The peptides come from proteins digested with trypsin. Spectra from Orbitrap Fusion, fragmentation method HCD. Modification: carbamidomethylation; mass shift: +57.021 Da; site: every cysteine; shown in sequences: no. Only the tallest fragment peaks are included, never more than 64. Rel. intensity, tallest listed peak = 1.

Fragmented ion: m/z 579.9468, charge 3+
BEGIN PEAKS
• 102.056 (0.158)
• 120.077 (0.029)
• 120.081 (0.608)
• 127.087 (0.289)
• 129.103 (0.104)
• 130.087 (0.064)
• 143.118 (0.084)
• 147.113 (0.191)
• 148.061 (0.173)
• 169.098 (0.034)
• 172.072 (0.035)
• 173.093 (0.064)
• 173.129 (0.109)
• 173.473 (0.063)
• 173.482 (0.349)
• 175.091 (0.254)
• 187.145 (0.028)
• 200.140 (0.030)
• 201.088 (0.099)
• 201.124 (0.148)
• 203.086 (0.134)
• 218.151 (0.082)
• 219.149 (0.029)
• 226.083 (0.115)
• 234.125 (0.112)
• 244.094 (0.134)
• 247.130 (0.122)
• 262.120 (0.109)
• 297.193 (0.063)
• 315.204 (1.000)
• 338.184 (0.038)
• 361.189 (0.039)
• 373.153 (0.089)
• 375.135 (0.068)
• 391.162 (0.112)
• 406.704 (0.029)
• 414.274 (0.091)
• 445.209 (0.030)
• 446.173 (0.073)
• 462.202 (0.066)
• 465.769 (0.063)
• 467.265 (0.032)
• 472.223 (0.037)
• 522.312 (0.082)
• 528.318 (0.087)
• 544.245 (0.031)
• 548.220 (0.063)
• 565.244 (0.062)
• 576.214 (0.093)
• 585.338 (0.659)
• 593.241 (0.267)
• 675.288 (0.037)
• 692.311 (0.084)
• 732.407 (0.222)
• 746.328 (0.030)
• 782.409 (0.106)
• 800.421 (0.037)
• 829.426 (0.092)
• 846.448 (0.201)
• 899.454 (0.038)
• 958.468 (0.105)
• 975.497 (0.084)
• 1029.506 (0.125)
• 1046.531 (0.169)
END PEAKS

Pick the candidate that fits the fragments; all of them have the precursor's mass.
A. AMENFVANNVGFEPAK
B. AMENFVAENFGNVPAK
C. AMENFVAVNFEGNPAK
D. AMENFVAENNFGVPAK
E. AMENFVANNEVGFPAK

Choice B (AMENFVAENFGNVPAK). Matched b and y ions by option: 9 for A, 14 for B, 9 for C, 12 for D and 9 for E.

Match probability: 99%
Peak annotations: {"102.056": "immonium E", "120.081": "immonium F", "129.103": "y1-H2O", "130.087": "y1-NH3", "147.113": "y1", "169.098": "int PA", "172.072": "int GN", "173.093": "int AE-CO", "175.091": "a2", "200.140": "y2-H2O", "201.088": "int AE", "201.124": "y2-NH3", "203.086": "b2", "218.151": "y2", "226.083": "int EN-H2O", "234.125": "int NF-CO", "244.094": "int EN", "262.120": "int NF", "297.193": "y3-H2O", "315.204": "y3", "361.189": "int NFV", "373.153": "int ENF-H2O", "375.135": "int MEN", "391.162": "int ENF", "414.274": "y4", "446.173": "b4", "462.202": "int AENF", "528.318": "y5", "565.244": "a5", "576.214": "b5-NH3", "585.338": "y6", "593.241": "b5", "675.288": "b6-NH3", "692.311": "b6", "732.407": "y7", "746.328": "b7-NH3", "829.426": "y8-NH3", "846.448": "y8", "958.468": "y9-NH3", "975.497": "y9", "1029.506": "y10-NH3", "1046.531": "y10"}